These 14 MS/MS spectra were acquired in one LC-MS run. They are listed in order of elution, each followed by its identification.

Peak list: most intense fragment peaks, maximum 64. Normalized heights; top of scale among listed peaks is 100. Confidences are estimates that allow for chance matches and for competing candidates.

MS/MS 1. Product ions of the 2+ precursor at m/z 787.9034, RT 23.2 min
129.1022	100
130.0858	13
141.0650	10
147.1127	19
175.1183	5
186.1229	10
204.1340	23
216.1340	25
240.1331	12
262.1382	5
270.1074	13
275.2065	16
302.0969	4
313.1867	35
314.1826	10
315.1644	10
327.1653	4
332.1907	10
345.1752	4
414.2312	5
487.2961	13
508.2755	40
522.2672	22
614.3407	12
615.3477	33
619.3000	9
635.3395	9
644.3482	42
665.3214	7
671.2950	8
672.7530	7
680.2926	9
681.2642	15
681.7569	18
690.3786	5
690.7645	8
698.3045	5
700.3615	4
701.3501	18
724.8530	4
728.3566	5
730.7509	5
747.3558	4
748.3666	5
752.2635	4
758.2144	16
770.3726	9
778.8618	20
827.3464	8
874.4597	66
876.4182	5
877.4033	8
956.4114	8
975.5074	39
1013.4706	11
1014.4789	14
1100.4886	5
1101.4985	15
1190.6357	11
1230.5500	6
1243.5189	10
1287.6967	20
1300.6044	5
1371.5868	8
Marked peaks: 147.1127 = y1 | 275.2065 = y2 | 690.3786 = y6 | 874.4597 = y8 | 975.5074 = y9 | 1190.6357 = y11 | 1287.6967 = y12 | 644.3482 = y12++ | 701.3501 = b7 | 1300.6044 = b13 | 129.1022 = y1-H2O | 130.0858 = y1-NH3 | 635.3395 = y12-H2O++ | 700.3615 = y13-NH3++ | 141.0650 = b2-H2O | 270.1074 = b3-H2O | 313.1867 = internal PSK | 414.2312 = internal PSKT
Candidates, best first: {"ASEPSKTPSSAQEKK": "99%"}
Modifications: none
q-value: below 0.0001
Probably co-isolated: SKEESHEQSAEQGK, 2+, precursor 787.36. Ions: 204.1340 = y2 | 216.1340 = b2 | 332.1907 = y3 | 345.1752 = b3 | 619.3000 = y6 | 827.3464 = b7 | 1013.4706 = y9 | 1100.4886 = y10

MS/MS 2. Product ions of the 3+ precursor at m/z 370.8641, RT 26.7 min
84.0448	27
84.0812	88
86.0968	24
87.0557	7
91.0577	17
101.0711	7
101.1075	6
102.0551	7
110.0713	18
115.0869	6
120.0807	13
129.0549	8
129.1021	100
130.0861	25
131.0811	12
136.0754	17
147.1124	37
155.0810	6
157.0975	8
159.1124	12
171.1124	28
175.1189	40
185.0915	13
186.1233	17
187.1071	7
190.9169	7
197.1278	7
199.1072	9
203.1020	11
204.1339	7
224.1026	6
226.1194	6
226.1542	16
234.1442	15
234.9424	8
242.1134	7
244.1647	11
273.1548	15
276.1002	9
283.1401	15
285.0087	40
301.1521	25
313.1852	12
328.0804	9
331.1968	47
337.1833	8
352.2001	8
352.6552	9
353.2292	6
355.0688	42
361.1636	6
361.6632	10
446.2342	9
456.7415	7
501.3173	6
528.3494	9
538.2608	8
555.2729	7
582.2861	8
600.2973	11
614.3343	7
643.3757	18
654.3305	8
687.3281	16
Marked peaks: 147.1124 = y1 | 234.1442 = y2 | 331.1968 = y3 | 600.2973 = y6 | 687.3281 = y7 | 456.7415 = y9++ | 337.1833 = y10+++ | 199.1072 = b2 | 129.1021 = y1-H2O | 130.0861 = y1-NH3 | 313.1852 = y3-H2O | 157.0975 = y3-H2O++ | 582.2861 = y6-H2O | 171.1124 = a2 | 224.1026 = internal SPG-H2O | 242.1134 = internal SPG | 84.0812 = imm(K-NH3) | 101.1075 = imm(K)
Candidates, best first: {"TPPKSPGDPSK": "99%"}
Modifications: none
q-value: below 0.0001

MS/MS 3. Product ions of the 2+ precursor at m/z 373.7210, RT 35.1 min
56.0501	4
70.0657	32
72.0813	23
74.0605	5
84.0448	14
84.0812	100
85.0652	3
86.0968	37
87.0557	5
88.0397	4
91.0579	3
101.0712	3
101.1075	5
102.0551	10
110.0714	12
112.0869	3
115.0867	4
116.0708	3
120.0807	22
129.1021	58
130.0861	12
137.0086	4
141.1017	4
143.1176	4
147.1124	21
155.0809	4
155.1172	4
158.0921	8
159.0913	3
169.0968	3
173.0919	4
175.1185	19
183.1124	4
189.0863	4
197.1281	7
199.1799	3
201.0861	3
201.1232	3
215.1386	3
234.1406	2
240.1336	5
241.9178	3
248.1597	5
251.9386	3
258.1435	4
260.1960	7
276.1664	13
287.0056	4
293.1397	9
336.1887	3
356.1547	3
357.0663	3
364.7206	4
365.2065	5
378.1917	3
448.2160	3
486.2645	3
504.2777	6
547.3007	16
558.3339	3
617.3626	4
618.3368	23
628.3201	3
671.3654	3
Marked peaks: 175.1185 = y1 | 547.3007 = y5 | 618.3368 = y6 | 158.0921 = y1-NH3 | 183.1124 = b2-NH3 | 240.1336 = b3-NH3 | 101.1075 = a1 | 364.7206 = prec-H2O++ | 365.2065 = prec-NH3++ | 84.0812 = imm(K-NH3) | 86.0968 = imm(L/I) | 112.0869 = imm(R-NH3)
Candidates, best first: {"KAGALMR": "95%"}
Modifications: none
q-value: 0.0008

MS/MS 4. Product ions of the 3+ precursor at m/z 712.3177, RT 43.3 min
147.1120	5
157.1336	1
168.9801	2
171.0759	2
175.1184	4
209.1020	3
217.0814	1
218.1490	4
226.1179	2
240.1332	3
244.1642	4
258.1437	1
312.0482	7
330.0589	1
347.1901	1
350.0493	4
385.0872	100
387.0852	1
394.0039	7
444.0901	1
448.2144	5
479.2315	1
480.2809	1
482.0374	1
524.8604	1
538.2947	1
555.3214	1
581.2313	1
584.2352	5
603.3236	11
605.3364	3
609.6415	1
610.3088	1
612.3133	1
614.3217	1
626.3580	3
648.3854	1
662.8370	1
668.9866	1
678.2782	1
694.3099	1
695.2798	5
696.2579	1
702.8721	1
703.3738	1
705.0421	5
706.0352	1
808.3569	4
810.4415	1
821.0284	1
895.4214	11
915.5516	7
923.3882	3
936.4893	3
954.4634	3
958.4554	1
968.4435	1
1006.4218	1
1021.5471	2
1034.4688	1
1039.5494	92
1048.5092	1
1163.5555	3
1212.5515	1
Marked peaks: 147.1120 = y1 | 218.1490 = y2 | 347.1901 = y3 | 612.3133 = y5 | 895.4214 = y8 | 448.2144 = y8++ | 1212.5515 = y11 | 209.1020 = b2 | 581.2313 = b5 | 695.2798 = b6 | 808.3569 = b7 | 923.3882 = b8 | 1006.4218 = b9-H2O
Candidates, best first: {"AHENENIDTSEPGEHQEAK": "90%"}
Modifications: none
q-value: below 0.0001

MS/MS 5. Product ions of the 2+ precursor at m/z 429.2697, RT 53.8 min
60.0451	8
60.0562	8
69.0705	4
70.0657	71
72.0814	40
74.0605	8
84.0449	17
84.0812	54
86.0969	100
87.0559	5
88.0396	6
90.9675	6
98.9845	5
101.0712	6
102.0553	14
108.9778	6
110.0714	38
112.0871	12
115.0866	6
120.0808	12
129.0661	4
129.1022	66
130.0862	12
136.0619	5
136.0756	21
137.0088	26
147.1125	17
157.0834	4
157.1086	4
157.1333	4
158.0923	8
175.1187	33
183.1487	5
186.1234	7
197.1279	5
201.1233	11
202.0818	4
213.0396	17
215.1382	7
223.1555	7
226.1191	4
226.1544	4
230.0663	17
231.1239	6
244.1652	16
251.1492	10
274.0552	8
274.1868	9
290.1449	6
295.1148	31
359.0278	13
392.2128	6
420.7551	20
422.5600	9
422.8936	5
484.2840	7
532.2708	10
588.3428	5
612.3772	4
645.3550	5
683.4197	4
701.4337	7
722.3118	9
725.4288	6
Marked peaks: 175.1187 = y1 | 588.3428 = y6 | 701.4337 = y7 | 612.3772 = b6 | 683.4197 = b7 | 157.1086 = y1-H2O | 158.0923 = y1-NH3 | 420.7551 = prec-NH3++ | 74.0605 = imm(T) | 86.0969 = imm(L/I) | 112.0871 = imm(R-NH3)
Candidates, best first: {"RLTLAGAR": "95%"}
Modifications: none
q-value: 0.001

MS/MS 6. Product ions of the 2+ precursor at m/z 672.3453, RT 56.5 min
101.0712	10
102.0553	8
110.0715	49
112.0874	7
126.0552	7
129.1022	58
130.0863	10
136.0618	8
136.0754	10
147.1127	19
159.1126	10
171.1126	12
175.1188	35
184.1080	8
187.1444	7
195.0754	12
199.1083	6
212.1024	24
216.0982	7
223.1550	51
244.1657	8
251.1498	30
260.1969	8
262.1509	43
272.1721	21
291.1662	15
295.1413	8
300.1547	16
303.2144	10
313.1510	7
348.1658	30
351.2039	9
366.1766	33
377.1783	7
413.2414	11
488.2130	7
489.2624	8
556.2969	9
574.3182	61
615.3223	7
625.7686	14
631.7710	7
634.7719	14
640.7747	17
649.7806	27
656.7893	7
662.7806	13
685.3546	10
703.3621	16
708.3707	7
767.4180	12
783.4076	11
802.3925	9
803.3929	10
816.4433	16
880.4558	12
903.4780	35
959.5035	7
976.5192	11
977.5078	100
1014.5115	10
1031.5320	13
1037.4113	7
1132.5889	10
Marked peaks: 147.1127 = y1 | 291.1662 = y3 | 574.3182 = y6 | 703.3621 = y7 | 816.4433 = y8 | 903.4780 = y9 | 1031.5320 = y10 | 1132.5889 = y11 | 615.3223 = y12++ | 212.1024 = b2 | 313.1510 = b3 | 129.1022 = y1-H2O | 130.0863 = y1-NH3 | 685.3546 = y7-H2O | 1014.5115 = y10-NH3 | 195.0754 = b2-NH3 | 295.1413 = b3-H2O | 184.1080 = a2 | 101.0712 = imm(Q) | 102.0553 = imm(E)
Candidates, best first: {"NPTQSLEPSVGSK": "99%"}
Modifications: none
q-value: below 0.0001

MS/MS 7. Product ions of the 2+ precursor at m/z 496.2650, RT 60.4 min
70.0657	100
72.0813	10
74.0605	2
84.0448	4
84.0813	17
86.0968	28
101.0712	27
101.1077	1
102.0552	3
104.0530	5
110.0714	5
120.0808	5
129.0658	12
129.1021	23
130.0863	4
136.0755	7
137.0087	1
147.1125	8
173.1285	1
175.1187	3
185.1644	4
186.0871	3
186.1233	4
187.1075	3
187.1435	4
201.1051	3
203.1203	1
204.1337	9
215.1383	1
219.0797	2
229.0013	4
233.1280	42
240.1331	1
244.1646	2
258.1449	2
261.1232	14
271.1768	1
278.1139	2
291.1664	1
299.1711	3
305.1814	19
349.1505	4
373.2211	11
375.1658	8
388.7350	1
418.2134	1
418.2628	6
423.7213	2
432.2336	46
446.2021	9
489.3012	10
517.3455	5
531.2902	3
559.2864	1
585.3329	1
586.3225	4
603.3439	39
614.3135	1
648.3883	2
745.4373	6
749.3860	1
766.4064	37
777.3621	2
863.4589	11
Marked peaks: 147.1125 = y1 | 204.1337 = y2 | 305.1814 = y3 | 418.2628 = y4 | 489.3012 = y5 | 603.3439 = y6 | 766.4064 = y7 | 863.4589 = y8 | 432.2336 = y8++ | 129.0658 = b2 | 129.1021 = y1-H2O | 130.0863 = y1-NH3 | 186.1233 = y2-H2O | 187.1075 = y2-NH3 | 585.3329 = y6-H2O | 586.3225 = y6-NH3 | 749.3860 = y7-NH3 | 423.7213 = y8-NH3++ | 101.0712 = a2 | 186.0871 = internal NA | 187.1435 = internal LT-CO | 215.1383 = internal LT | 233.1280 = internal PY-CO | 261.1232 = internal PY | 278.1139 = internal YN | 299.1711 = internal NAL | 349.1505 = internal YNA | 375.1658 = internal PYN | 446.2021 = internal APYN | 559.2864 = internal PYNAL | 70.0657 = imm(P) | 74.0605 = imm(T) | 84.0813 = imm(K-NH3) | 86.0968 = imm(L/I) | 101.1077 = imm(K) | 136.0755 = imm(Y)
Candidates, best first: {"GAPYNALTGK": "99%"}
Modifications: none
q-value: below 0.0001

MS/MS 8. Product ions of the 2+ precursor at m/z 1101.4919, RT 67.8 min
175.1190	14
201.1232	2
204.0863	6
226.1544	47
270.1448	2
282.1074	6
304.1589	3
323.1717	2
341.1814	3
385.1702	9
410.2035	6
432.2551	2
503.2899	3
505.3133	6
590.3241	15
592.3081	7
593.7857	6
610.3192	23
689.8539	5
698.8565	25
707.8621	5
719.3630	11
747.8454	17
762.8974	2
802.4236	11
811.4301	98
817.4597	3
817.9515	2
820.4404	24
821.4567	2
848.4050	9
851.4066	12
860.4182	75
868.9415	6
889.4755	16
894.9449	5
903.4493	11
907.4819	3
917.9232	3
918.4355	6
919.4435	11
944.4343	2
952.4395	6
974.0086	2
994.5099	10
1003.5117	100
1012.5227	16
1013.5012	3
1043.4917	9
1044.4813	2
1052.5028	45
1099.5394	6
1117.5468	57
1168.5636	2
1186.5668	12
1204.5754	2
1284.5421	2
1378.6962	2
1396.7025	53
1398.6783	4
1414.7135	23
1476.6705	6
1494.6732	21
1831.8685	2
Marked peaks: 175.1190 = y1 | 304.1589 = y2 | 432.2551 = y3 | 503.2899 = y4 | 590.3241 = y5 | 719.3630 = y6 | 848.4050 = y7 | 919.4435 = y8 | 1117.5468 = y10 | 1284.5421 = y11 | 1494.6732 = y13 | 747.8454 = y13++ | 860.4182 = y15++ | 917.9232 = y16++ | 201.1232 = b2 | 918.4355 = b8 | 1099.5394 = y10-H2O | 1186.5668 = y11-H3PO4 | 593.7857 = y11-H3PO4++ | 1396.7025 = y13-H3PO4 | 1476.6705 = y13-H2O | 698.8565 = y13-H3PO4++ | 762.8974 = y14-H3PO4++ | 811.4301 = y15-H3PO4++ | 851.4066 = y15-H2O++ | 868.9415 = y16-H3PO4++ | 952.4395 = y17-H3PO4++ | 270.1448 = b3-H3PO4 | 385.1702 = b4-H3PO4 | 610.3192 = b6-H3PO4 | 820.4404 = b8-H3PO4 | 1052.5028 = prec-H3PO4++ | 226.1544 = internal PK | 341.1814 = internal DPK
Candidates, best first: {"SLS(+79.97)DPKPLS(+79.97)PTAEESAKER": "98%"}
Modifications: phosphorylation on S3 and phosphorylation on S9
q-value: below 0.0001

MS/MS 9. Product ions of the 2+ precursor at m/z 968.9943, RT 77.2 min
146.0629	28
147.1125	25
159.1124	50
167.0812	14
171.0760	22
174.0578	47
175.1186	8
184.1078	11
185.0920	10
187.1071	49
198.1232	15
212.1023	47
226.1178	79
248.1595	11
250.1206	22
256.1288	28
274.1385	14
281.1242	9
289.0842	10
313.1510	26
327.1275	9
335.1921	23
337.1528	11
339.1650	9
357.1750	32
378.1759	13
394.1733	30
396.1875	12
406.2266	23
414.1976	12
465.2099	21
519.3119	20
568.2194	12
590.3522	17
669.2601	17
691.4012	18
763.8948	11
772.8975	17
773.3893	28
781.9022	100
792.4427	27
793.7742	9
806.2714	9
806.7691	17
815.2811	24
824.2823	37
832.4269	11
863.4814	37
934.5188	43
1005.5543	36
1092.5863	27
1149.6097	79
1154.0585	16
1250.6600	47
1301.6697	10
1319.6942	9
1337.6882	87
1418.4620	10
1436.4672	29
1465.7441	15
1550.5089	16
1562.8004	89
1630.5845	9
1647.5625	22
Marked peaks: 147.1125 = y1 | 248.1595 = y2 | 335.1921 = y3 | 406.2266 = y4 | 519.3119 = y5 | 590.3522 = y6 | 691.4012 = y7 | 792.4427 = y8 | 863.4814 = y9 | 934.5188 = y10 | 1005.5543 = y11 | 1092.5863 = y12 | 1149.6097 = y13 | 1250.6600 = y14 | 1337.6882 = y15 | 1465.7441 = y16 | 1562.8004 = y17 | 781.9022 = y17++ | 832.4269 = y18++ | 187.1071 = b2 | 274.1385 = b3 | 772.8975 = y17-H2O++ | 773.3893 = y17-NH3++ | 256.1288 = b3-H2O | 357.1750 = b4-H2O | 159.1124 = a2 | 198.1232 = internal PQ-CO | 226.1178 = internal PQ | 313.1510 = internal PQS | 414.1976 = internal STPQ
Candidates, best first: {"SVSTPQSTGSAAATTALASTK": "99%"}
Modifications: none
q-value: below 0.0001

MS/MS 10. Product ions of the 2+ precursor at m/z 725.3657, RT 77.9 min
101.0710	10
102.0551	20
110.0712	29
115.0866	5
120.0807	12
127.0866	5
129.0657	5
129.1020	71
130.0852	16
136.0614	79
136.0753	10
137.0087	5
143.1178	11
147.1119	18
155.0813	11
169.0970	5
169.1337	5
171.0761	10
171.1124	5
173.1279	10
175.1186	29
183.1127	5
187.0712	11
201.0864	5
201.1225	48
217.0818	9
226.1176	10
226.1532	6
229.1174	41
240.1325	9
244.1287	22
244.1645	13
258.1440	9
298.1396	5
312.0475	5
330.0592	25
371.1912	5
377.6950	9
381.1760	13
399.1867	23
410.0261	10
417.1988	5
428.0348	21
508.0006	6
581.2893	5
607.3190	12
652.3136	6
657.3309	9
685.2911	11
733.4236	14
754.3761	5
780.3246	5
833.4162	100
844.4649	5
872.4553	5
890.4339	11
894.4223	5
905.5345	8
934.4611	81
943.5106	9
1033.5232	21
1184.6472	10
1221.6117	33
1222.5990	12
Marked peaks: 175.1186 = y1 | 607.3190 = y5 | 833.4162 = y7 | 934.4611 = y8 | 1033.5232 = y9 | 1221.6117 = y11 | 229.1174 = b2 | 417.1988 = b4 | 298.1396 = b3-H2O | 399.1867 = b4-H2O | 201.1225 = a2 | 102.0551 = imm(E)
Candidates, best first: {"VESTVTPESTIMR": "99%"}
Modifications: none
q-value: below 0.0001

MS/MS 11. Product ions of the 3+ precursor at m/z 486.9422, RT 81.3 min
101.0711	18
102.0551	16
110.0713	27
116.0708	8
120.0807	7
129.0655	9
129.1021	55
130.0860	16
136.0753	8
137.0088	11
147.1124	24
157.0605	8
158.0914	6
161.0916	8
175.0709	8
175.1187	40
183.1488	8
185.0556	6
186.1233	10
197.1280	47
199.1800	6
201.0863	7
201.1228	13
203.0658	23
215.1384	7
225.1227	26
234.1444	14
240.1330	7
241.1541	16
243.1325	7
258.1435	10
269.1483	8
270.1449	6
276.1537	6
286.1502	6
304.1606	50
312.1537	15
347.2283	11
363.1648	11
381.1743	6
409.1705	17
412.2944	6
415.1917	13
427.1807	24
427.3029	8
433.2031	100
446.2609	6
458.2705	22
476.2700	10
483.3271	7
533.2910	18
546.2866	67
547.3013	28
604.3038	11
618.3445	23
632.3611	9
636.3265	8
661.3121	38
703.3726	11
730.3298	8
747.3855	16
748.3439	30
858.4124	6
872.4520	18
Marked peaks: 147.1124 = y1 | 234.1444 = y2 | 347.2283 = y3 | 476.2700 = y4 | 618.3445 = y6 | 747.3855 = y7 | 186.1233 = b2 | 412.2944 = b4 | 483.3271 = b5 | 129.1021 = y1-H2O | 130.0860 = y1-NH3 | 858.4124 = y8-NH3 | 101.0711 = imm(Q) | 102.0551 = imm(E)
Candidates, best first: {"GKLLATQEAAELSK": "99%"}
Modifications: none
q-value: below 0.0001

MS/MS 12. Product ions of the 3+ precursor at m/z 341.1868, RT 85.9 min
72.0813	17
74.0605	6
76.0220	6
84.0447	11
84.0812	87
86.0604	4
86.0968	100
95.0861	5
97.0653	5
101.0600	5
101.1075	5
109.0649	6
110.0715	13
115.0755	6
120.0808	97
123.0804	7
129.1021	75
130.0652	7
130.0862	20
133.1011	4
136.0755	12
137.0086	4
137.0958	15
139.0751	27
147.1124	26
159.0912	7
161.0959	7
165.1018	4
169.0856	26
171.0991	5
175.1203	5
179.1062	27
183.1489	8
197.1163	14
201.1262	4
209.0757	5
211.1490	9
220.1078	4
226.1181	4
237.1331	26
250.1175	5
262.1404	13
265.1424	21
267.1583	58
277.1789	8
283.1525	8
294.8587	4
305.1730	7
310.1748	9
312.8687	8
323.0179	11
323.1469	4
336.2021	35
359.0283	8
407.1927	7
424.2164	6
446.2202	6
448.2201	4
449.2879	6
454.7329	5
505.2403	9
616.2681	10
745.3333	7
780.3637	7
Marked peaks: 147.1124 = y1 | 74.0605 = y1++ | 262.1404 = y2 | 448.2201 = y3 | 505.2403 = y4 | 780.3637 = y6 | 454.7329 = y7++ | 129.1021 = y1-H2O | 130.0862 = y1-NH3 | 616.2681 = y5-NH3 | 446.2202 = y7-NH3++ | 84.0447 = imm(Q-NH3) | 84.0812 = imm(K-NH3) | 86.0968 = imm(L/I) | 101.1075 = imm(K) | 120.0808 = imm(F) | 159.0912 = imm(W)
Candidates, best first: {"LKFQGWDK": "99%"}
Modifications: none
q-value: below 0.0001

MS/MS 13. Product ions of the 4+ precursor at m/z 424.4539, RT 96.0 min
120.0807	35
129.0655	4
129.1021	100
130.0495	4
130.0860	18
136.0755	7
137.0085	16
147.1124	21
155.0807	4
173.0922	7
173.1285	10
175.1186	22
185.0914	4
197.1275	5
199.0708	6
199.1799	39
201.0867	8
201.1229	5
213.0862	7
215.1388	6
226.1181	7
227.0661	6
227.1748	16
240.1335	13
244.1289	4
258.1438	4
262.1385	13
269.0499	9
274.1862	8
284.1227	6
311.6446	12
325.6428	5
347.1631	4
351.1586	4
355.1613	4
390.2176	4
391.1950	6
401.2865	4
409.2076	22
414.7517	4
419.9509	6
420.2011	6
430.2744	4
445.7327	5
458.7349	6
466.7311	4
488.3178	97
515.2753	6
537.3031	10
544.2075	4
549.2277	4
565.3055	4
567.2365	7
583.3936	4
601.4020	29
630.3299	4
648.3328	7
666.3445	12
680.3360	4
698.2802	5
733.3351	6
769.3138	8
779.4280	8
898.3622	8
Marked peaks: 147.1124 = y1 | 262.1385 = y2 | 409.2076 = y3 | 537.3031 = y4 | 666.3445 = y5 | 779.4280 = y6 | 390.2176 = y6++ | 130.0495 = b1 | 129.1021 = y1-H2O | 130.0860 = y1-NH3 | 244.1289 = y2-H2O | 391.1950 = y3-H2O | 648.3328 = y5-H2O | 445.7327 = y7-H2O++ | 227.0661 = b2-H2O | 355.1613 = b3-H2O | 567.2365 = b5-H2O | 284.1227 = b5-H2O++ | 698.2802 = b6-H2O | 769.3138 = b7-H2O | 898.3622 = b8-H2O | 419.9509 = prec-H2O++++ | 420.2011 = prec-NH3++++ | 544.2075 = internal PDMAE | 120.0807 = imm(F)
Candidates, best first: {"(+42.01)-SDKPDMAEIEKFDK": "99%"}
Modifications: acetylation on the N-terminus
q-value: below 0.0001

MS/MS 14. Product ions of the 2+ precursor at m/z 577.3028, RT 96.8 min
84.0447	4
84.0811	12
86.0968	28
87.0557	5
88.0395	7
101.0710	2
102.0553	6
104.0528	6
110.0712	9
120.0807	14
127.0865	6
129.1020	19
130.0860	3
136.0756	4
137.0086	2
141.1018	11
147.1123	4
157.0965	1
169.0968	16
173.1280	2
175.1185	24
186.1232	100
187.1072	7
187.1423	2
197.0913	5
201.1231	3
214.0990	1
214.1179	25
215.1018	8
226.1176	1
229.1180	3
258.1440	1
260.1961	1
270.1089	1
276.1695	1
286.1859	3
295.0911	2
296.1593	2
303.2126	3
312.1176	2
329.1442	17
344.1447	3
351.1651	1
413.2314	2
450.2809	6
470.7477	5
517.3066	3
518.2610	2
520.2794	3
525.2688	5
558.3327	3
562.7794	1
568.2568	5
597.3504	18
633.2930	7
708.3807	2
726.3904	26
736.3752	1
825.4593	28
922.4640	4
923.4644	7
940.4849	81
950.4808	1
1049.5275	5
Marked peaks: 175.1185 = y1 | 303.2126 = y2 | 450.2809 = y3 | 597.3504 = y4 | 726.3904 = y5 | 825.4593 = y6 | 413.2314 = y6++ | 940.4849 = y7 | 470.7477 = y7++ | 520.2794 = y8++ | 214.1179 = b2 | 329.1442 = b3 | 286.1859 = y2-NH3 | 708.3807 = y5-H2O | 923.4644 = y7-NH3 | 197.0913 = b2-NH3 | 312.1176 = b3-NH3 | 87.0557 = a1 | 186.1232 = a2 | 187.1072 = internal VD-CO | 201.1231 = internal VE-CO | 215.1018 = internal VD | 229.1180 = internal VE | 276.1695 = internal FK | 344.1447 = internal DVE | 84.0447 = imm(E-H2O) | 84.0811 = imm(K-NH3) | 88.0395 = imm(D) | 102.0553 = imm(E) | 120.0807 = imm(F)
Candidates, best first: {"NVDVEFFKR": "99%"}
Modifications: none
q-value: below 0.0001

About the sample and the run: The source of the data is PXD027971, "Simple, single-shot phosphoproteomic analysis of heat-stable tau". Organisms in this study: Macaca mulatta and Rattus norvegicus. The sample: material: dorsolateral prefrontal cortex; time: 25.3 years of age; age group: aged; extract: heat-stable fraction, total lysate (unenriched). The proteins had been digested by trypsin. Mass spectrometer: Q Exactive.